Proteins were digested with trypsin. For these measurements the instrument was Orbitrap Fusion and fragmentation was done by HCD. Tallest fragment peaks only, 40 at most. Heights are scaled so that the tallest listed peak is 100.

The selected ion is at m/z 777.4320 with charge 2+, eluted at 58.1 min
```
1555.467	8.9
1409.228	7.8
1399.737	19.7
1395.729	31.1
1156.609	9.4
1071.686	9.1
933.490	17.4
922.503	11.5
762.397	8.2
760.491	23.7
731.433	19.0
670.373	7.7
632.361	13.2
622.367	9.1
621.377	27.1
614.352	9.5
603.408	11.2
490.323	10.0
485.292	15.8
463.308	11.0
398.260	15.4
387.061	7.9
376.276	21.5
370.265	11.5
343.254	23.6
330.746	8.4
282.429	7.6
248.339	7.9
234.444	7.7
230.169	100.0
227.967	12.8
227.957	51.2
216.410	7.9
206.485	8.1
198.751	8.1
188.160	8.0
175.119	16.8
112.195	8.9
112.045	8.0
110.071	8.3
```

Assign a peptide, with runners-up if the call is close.
(tmt)-PASFVSDASSK(tmt)
Match confidence: high, 99%

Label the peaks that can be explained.
230.169: whole tag, 370.265: a(2), 376.276: y(1), 398.260: b(2), 463.308: y(2), 485.292: b(3), 614.352: b(4)-H2O, 621.377: y(4), 632.361: b(4), 731.433: b(5), 922.503: y(7), 933.490: b(7), 1156.609: y(9)

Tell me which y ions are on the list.
y1, y2, y4, y7 and y9.

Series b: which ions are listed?
b2, b3, b4, b5 and b7.

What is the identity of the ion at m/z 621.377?
m/z: 621.377 | Ion: y(4) | Description: the last 4 residues (ASSK), charge 1+

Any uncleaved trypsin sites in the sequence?
No missed sites.